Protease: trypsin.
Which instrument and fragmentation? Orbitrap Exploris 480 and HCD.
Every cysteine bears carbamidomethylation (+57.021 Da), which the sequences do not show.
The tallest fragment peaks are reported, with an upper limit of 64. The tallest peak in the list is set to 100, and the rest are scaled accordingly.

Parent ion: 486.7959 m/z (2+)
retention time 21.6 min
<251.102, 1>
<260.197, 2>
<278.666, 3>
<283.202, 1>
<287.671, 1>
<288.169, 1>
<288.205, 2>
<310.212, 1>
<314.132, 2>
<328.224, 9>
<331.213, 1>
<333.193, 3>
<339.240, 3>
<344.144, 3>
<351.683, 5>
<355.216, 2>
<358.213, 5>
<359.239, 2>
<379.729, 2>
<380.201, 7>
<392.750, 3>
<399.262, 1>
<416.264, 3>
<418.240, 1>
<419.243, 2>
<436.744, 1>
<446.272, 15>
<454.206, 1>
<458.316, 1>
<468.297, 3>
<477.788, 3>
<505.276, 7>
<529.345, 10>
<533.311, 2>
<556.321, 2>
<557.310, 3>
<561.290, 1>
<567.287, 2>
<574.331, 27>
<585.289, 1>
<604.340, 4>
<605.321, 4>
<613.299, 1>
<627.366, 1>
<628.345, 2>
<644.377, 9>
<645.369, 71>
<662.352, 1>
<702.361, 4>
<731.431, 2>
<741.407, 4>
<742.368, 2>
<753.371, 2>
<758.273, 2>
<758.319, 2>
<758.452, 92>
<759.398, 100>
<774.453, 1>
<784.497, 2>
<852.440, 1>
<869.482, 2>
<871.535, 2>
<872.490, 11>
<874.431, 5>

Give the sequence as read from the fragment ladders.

Precursor m/z 486.7959, charge 2+, neutral mass 971.577 Da.

The y ions, taken from the C-terminus, build up from water plus a proton (19.018):
y? 359.239: +340.221 = a stretch of undetermined residues
y? 446.272: +87.033 = S
y? 574.331: +128.059 = Q
y? 645.369: +71.038 = A
y? 758.452: +113.083 = L/I
y? 871.535: +113.083 = L/I
From the final y ion to the full peptide (MH+): 101.05 = T

b series | from N-terminus | start H+ (1.007):
b? 328.224: +327.217 = a stretch of undetermined residues
b? 399.262: +71.038 = A

What the steps support is TLLAQS[340.221]; they leave the rest open. L = Leu or Ile.

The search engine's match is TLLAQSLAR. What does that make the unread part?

Gap 340.221 -> LAR (340.222)
Whole peptide: calculated 971.576 Da, measured 971.577.

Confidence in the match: very high, 99%
Peaks accounted for:
ion	m/z
y7	758.45
y6	645.37
y5	574.33
y4	446.27
b3	328.22
prec-H2O^2	477.79
y5-H2O^2	278.67
y5-NH3	557.31
y5-H2O	556.32
y8	871.54
y7^2	379.73
y6-NH3	628.35
y3	359.24
y5^2	287.67
b3-H2O	310.21
b4	399.26